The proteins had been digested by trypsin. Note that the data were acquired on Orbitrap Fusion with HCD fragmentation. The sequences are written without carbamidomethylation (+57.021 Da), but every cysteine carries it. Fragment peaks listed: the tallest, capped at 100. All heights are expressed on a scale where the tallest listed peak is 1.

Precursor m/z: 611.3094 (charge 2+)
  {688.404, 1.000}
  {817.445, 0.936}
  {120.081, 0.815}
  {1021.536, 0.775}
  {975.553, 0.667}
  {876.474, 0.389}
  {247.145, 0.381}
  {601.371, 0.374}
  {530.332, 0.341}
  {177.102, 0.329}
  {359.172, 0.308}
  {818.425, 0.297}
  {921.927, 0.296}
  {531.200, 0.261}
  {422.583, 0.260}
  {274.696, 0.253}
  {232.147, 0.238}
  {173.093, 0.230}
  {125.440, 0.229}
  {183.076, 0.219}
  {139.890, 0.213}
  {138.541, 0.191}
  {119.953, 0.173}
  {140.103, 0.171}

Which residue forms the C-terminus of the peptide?
R, arginine.

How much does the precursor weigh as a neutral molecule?
1220.604 Da, which is the difference m/z − 1.00728 multiplied by 2.

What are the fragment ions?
{"imm. F": 120.081, "a2": 173.093, "b2-H2O": 183.076, "y4": 530.332, "y5": 601.371, "y6": 688.404, "y7": 817.445, "y9": 1021.536}

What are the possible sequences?
EAGFESAIIQ[Deamidated]R - 95%

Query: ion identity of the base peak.
m/z: 688.404 | Ion: y6 | Description: the last 6 residues (SAIIQR), charge 1+

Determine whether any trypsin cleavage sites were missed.
Missed cleavages: none.

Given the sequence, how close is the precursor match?
Calc. m/z 611.3091, error +0.4 ppm.

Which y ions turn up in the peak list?
y4, y5, y6, y7 and y9.